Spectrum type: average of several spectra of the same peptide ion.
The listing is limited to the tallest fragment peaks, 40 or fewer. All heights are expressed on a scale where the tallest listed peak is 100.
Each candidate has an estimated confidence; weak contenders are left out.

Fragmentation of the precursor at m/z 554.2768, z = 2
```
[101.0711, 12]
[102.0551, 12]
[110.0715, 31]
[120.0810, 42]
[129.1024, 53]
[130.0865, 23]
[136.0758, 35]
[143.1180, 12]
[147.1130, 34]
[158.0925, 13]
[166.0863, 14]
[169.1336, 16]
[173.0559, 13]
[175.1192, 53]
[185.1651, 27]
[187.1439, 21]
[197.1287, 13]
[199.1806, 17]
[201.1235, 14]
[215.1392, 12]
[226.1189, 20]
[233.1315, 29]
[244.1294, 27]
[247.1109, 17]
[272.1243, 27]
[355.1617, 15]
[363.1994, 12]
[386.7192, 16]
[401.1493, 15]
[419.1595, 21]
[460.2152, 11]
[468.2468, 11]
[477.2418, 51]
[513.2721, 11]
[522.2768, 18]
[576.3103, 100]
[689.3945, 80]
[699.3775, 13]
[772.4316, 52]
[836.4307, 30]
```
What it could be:
- N(deam)GVM(ox)IVNTSR (very high, 99%)
Modified residues: deamidation on N1 and oxidation on M4
Theoretical neutral mass: 1106.5390 Da
From protein: D-lactate dehydrogenase (ldhA, P52643)
Taxon: Escherichia coli
Order taken from the database: N1-G2, T8-S9
Ion assignments: y(5) (576.3103), y(6) (689.3945), y(1) (175.1192), y(7)-CH4SO (772.4316), y(4) (477.2418), y(7) (836.4307), a(3) (244.1294), b(3) (272.1243), b(4) (419.1595), p-CH4SO++ (522.2768), internal VM(ox) (247.1109), b(4)-CH4SO (355.1617), b(4)-H2O (401.1493), b(2) (173.0559), y(1)-NH3 (158.0925), y(3) (363.1994), y(4)-NH3 (460.2152), b(5)-CH4SO (468.2468)

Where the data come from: organism=Escherichia coli. Tandem mass spectra were obtained by HCD.